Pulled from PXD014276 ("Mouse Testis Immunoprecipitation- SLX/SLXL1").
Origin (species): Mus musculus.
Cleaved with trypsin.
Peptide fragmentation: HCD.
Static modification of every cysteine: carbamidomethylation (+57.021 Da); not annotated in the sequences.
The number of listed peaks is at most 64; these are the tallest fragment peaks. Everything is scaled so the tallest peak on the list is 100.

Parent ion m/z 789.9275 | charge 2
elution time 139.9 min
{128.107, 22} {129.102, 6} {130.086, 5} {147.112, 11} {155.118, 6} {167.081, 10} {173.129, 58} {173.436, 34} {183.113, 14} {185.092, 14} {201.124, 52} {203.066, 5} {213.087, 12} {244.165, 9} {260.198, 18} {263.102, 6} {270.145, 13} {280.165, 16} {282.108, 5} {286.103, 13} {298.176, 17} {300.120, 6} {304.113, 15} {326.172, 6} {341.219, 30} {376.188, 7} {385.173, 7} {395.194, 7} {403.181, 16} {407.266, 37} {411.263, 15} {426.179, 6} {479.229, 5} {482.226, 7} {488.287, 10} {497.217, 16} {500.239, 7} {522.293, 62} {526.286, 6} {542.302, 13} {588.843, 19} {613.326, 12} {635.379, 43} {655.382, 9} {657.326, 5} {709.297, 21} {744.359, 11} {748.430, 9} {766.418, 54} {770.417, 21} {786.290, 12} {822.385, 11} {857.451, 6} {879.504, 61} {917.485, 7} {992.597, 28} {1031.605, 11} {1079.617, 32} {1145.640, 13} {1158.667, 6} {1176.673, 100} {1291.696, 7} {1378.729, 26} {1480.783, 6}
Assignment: VTSDPSLLMLN[Deamidated]FLK [99%]
PTMs: deamidation on N11
Molecular formula: C72H119N15O22S
Precursor mass error: +1.9 ppm
Explained intensity: 75%
Bonds covered: 12 of 13
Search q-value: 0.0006
Order taken from the database: V1-T2
Ions assigned:
mz,ion
147.112,y1
260.198,y2
407.266,y3
522.293,y4
635.379,y5
766.418,y6
879.504,y7
992.597,y8
1079.617,y9
1176.673,y10
588.843,y10 2+
1291.696,y11
1378.729,y12
201.124,b2
403.181,b4
500.239,b5
129.102,y1-H2O
130.086,y1-NH3
488.287,y8-NH3 2+
1158.667,y10-H2O
183.113,b2-H2O
270.145,b3-H2O
385.173,b4-H2O
482.226,b5-H2O
173.129,a2
167.081,int(PS-H2O)
185.092,int(PS)
203.066,int(SD)
213.087,int(DP)
263.102,int(N[Deamidated]F)
280.165,int(PSL-H2O)
282.108,int(SDP-H2O)
286.103,int(TSD-H2O)
298.176,int(PSL)
300.120,int(SDP)
304.113,int(TSD)
376.188,int(LN[Deamidated]F)
411.263,int(PSLL)
542.302,int(PSLLM)
655.382,int(PSLLML)